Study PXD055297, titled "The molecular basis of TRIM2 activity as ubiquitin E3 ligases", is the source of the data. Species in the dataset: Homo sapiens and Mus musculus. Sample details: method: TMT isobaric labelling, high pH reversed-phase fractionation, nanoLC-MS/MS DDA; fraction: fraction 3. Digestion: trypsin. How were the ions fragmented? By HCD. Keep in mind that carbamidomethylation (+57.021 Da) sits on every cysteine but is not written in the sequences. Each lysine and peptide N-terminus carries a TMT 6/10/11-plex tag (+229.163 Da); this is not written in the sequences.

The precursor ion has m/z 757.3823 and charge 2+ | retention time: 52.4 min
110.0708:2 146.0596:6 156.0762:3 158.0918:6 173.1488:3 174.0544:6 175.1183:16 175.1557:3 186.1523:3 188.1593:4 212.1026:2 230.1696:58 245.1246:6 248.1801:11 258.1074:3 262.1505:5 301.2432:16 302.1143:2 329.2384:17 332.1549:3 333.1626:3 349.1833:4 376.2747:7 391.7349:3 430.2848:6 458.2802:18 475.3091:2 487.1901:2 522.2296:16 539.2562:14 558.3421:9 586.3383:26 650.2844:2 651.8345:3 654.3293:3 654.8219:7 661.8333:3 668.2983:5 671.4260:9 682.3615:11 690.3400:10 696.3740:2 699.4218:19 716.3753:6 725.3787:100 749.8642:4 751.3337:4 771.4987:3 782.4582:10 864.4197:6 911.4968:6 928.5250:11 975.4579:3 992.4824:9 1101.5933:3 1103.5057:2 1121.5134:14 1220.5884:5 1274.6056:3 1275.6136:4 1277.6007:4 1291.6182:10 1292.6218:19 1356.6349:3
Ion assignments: y1-17 158.09, y1 175.12, cleaved tag 230.17, y2-17 245.12, y2 262.15, a1 301.24, b1 329.24, y3-17 332.15, y3 349.18, a2 430.28, b2 458.28, y4-17 522.23, y4 539.26, a3 558.34, b3 586.34, y5-18 650.28, y5 668.30, a4 671.43, b4 699.42, precursor-64^2 725.38, y6-64 751.33, b5-64 782.46, y7-64 864.42, b6-64 911.50, y8-64 992.48, y9-64 1121.51
Top candidate: VEQLM[Oxidation]EW[Trp->Kynurenin]SSR
Certainty: fairly high, 90%
Modifications: oxidation on M5 and oxidation to kynurenine on W7; Molecular formula: C61[13C]4H105N16[15N]O22S; Error: +3.6 ppm; Explained intensity: 69%; Neutral mass: 1512.750 Da